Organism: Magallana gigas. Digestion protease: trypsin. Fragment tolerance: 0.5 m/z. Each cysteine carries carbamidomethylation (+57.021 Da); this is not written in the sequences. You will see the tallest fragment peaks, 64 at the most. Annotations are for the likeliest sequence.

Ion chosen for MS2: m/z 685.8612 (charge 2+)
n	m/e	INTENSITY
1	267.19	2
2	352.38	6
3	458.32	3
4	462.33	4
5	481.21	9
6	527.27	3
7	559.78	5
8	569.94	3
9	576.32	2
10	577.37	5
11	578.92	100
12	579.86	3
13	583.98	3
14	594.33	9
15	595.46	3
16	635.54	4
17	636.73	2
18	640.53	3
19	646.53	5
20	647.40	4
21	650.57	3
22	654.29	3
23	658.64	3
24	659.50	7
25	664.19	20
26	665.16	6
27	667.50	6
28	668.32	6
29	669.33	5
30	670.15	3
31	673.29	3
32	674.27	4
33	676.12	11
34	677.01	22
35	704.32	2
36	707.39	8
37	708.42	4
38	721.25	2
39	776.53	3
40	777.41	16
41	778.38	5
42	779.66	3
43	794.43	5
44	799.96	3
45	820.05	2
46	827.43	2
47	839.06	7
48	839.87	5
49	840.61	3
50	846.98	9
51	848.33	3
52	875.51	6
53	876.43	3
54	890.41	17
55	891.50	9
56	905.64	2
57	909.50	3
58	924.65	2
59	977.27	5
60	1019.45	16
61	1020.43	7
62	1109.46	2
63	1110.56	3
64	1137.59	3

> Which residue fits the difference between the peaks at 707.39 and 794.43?
A residue mass of 87.03, that of serine (S), matches the observed gap of 87.04.

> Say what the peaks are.
462.33: y4
664.19: y6
777.41: y7
890.41: y8
1019.45: y9
578.92: y10 2+
352.38: b3
481.21: b4
594.33: b5
707.39: b6
794.43: b7
909.50: b8
1137.59: b10
576.32: b5-H2O
776.53: b7-H2O
677.01: p-H2O 2+
595.46: b5 M+1
665.16: y6 M+1
708.42: b6 M+1
778.38: y7 M+1

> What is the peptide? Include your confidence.
TLHELLSDEVSK
Match confidence: 99%
Competing matches: -

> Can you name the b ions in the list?
b3, b4, b5, b6, b7, b8 and b10.